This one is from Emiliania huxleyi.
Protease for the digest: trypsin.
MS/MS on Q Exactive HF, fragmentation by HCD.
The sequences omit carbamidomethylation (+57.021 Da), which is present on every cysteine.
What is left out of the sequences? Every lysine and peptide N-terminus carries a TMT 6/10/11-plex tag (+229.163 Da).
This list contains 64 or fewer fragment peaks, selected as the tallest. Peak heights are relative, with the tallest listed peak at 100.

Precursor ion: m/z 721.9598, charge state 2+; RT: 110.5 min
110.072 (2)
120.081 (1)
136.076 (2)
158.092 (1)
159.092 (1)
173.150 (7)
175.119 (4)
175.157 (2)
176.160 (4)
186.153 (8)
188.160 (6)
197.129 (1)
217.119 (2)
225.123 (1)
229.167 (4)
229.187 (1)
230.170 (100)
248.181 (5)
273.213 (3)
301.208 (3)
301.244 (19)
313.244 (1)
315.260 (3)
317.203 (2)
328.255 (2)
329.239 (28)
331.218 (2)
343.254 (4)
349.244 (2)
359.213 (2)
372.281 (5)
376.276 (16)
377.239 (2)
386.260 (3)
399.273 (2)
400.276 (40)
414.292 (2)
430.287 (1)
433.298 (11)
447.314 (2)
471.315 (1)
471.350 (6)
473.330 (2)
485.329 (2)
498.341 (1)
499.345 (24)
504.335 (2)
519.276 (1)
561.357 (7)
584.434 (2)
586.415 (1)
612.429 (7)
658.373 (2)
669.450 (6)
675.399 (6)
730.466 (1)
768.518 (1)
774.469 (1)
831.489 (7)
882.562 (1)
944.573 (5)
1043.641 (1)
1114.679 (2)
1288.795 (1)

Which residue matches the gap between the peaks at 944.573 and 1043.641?
It works out to 99.068, which fits valine (V) (residue mass 99.068).

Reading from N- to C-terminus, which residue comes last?
It is lysine (K).

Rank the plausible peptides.
VAVIGVNGAGK, probability 99%

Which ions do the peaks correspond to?
whole tag at 230.170; a1 at 301.244; b1 at 329.239; a2 at 372.281; y1 at 376.276; b2 at 400.276; y2 at 433.298; a3 at 471.350; b3 at 499.345; y3 at 504.335; y4 at 561.357; a4 at 584.434; b4 at 612.429; y5-NH3 at 658.373; b5 at 669.450; y5 at 675.399; b6 at 768.518; y6 at 774.469; y7 at 831.489; b7 at 882.562; y8 at 944.573; y9 at 1043.641; y10 at 1114.679

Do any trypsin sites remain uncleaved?
It has none.

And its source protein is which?
ABC transporter domain-containing protein (EMIHUDRAFT_437166, R1DEZ0), residues 674 to 684 (shared; other genes: 1).